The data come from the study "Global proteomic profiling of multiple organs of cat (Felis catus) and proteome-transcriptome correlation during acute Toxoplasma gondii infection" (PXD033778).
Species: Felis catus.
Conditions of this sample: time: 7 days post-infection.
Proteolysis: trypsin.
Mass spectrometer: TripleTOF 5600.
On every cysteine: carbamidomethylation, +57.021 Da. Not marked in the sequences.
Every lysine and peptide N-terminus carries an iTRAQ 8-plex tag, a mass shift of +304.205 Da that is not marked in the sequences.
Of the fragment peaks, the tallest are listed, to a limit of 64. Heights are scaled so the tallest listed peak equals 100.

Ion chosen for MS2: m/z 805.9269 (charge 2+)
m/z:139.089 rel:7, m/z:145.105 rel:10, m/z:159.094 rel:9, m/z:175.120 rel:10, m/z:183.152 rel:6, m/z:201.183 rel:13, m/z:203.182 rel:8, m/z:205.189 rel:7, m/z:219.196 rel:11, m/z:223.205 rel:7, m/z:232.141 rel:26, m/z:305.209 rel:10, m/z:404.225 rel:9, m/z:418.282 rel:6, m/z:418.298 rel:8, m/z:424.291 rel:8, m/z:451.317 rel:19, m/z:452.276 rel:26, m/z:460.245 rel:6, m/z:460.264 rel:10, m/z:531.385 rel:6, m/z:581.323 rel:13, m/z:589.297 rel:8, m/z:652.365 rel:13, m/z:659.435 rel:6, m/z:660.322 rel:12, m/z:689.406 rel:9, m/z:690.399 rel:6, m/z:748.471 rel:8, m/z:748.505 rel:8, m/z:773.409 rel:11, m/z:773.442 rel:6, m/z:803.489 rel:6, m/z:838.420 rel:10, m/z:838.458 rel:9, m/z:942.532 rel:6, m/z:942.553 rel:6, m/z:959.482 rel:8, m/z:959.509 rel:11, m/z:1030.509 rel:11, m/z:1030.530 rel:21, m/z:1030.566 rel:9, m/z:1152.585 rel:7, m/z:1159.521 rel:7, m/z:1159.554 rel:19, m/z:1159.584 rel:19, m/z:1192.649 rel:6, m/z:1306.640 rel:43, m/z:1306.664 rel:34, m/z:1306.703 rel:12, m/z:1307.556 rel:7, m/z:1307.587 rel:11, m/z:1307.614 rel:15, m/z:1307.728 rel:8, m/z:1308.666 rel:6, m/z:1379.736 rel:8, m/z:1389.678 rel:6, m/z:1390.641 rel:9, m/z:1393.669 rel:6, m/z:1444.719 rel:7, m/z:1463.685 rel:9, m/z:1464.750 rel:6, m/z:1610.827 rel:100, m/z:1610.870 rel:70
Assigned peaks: y1 +R at 175.120 | y2 +G at 232.141 | y4 +VE at 460.245 | y5 +E at 589.297 | y6 +A at 660.322 | y7 +L at 773.409 | y8 +W at 959.482 | y9 +A at 1030.530 | y10 +E at 1159.584 | b1 +F at 452.276 | b2 +E at 581.323 | b3 +A at 652.365 | b9 at 1379.736 | a1 at 424.291 | imm(W) at 159.094
Plausible peptides:
  FEAWLAEVEGR: 90%
Modified residues: only the fixed ones
Chemical formula: C67[13C]7H111N18[15N]O21
Monoisotopic mass: 1609.8407 Da
Bonds covered: 9 of 10
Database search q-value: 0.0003
Measured neutral mass: 1609.839 Da
Order taken from the database: V8-E9